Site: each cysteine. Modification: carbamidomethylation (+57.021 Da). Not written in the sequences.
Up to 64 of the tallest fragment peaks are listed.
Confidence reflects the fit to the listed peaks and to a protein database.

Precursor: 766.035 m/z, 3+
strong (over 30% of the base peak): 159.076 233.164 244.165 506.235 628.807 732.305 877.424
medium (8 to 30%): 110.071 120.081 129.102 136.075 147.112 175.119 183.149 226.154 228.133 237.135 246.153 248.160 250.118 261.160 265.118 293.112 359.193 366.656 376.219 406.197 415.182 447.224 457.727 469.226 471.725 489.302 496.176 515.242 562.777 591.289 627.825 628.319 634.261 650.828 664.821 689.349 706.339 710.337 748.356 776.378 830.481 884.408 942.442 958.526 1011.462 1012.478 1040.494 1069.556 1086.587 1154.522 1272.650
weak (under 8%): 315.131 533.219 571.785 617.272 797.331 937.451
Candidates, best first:
* VHNEHDPISLNYTSGTTADPK: confident
Modified residues: none
Chemical formula: C98H150N28O36
Calculated mass: 2295.0768 Da
Matched intensity: 58%
Bond coverage: 14 of 20
Measured neutral mass: 2295.083 Da
Order taken from the database: V1-H2, N3-H5, G15-A18
Ions assigned: {"imm H": 110.07, "y1-H2O": 129.10, "imm Y": 136.08, "y1": 147.11, "int(GT)": 159.08, "y2-H2O": 226.15, "int(LN)": 228.13, "b2": 237.14, "y2": 244.17, "int(YT)": 265.12, "y3": 359.19, "b6 2+": 366.66, "b7 2+": 415.18, "b8 2+": 471.73, "int(NEHD)": 496.18, "b9-H2O 2+": 506.24, "b9 2+": 515.24, "b10-H2O 2+": 562.78, "b10 2+": 571.79, "b5": 617.27, "b11 2+": 628.81, "y7": 689.35, "b12 2+": 710.34, "b6": 732.31, "y8": 776.38, "y9": 877.42, "b8": 942.44, "b9-H2O": 1011.46, "y10": 1040.49, "y11": 1154.52}

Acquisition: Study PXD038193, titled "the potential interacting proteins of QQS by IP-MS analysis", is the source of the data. Derived from Arabidopsis thaliana. Recorded for this sample: material: anthers; time: flower stage 12-15; genotype: QQS overexpression (35S:QQS-Flag); extract: anti-FLAG immunoprecipitation. Digestion was done with trypsin. Fragmentation was carried out by HCD, with LTQ as the instrument.